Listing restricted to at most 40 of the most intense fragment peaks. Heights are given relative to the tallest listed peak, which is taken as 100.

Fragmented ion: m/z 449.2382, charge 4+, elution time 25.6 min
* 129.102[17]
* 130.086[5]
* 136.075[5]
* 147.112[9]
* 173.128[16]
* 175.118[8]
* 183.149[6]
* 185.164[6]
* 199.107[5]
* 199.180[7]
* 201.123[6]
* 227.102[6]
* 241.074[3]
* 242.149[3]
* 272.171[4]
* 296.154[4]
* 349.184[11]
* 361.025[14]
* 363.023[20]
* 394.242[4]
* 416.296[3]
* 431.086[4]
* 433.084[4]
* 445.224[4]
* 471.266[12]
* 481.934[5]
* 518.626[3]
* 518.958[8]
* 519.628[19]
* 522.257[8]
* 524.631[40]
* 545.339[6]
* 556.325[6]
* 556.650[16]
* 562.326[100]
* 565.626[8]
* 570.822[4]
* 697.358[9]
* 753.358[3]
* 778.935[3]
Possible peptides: {"VLQCHKPVHAEYLEK": 0.60, "something else": 0.40}
Precursor neutral mass: 1792.924 Da
Fragment ions:
y1-H2O	129.10
y1-NH3	130.09
Imm-Y	136.08
y1	147.11
a2	185.16
y7(2+)	445.22
y14(3+)	565.63

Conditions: Species sampled: Homo sapiens. Experimental condition: strain: HEK293; material: cell lysate; extract: GFP-Trap affinity pull-down. Cleavage enzyme: trypsin. Instrument = Q Exactive HF-X; fragmentation = HCD.